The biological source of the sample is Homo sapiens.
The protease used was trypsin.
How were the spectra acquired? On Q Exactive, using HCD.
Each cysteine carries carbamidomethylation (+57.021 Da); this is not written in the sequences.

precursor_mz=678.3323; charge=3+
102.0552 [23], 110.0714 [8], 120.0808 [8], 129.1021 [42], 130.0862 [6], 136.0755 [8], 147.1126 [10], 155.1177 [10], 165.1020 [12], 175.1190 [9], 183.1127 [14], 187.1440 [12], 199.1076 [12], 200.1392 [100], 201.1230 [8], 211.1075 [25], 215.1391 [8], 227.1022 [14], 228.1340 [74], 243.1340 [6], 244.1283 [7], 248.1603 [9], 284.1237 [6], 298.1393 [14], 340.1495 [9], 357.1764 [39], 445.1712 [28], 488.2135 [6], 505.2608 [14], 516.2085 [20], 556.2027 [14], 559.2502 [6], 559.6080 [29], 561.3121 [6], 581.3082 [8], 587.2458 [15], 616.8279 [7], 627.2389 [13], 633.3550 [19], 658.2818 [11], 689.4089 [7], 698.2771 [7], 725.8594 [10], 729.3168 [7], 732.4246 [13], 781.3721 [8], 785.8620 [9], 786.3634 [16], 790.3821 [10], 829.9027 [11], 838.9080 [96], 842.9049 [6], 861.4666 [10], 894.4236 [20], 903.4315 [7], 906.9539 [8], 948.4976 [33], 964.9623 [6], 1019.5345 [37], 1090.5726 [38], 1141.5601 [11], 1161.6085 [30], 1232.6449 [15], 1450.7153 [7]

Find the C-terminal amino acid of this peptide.
Lysine, symbol K.

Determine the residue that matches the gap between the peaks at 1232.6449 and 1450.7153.
The two peaks differ by 218.0704; this matches tryptophan (W) with dioxidation, residue mass 218.0691.

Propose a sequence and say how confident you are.
NLEPEW(+31.99)AAAASEVKEQTK (0.90)

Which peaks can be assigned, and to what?
ion	m/z
Imm-E	102.0552
y1-18	129.1021
y1-17	130.0862
y1	147.1126
int EP-28	199.1076
a2	200.1392
b2-17	211.1075
int LE-28	215.1391
int EP	227.1022
b2	228.1340
int LE	243.1340
y4-18^2	244.1283
y2	248.1603
b3-17	340.1495
b3	357.1764
int PEW(+31.99)	445.1712
y4	505.2608
int PEW(+31.99)A	516.2085
y15^3	559.6080
y11^2	581.3082
int PEW(+31.99)AA	587.2458
y12^2	616.8279
y5	633.3550
int PEW(+31.99)AAA	658.2818
y13^2	725.8594
y6	732.4246
y14-18^2	781.3721
y14^2	790.3821
y15-18^2	829.9027
y15^2	838.9080
y7	861.4666
y16-18^2	894.4236
y16^2	903.4315
y8	948.4976
y9	1019.5345
y10	1090.5726
y11	1161.6085
y12	1232.6449
y13	1450.7153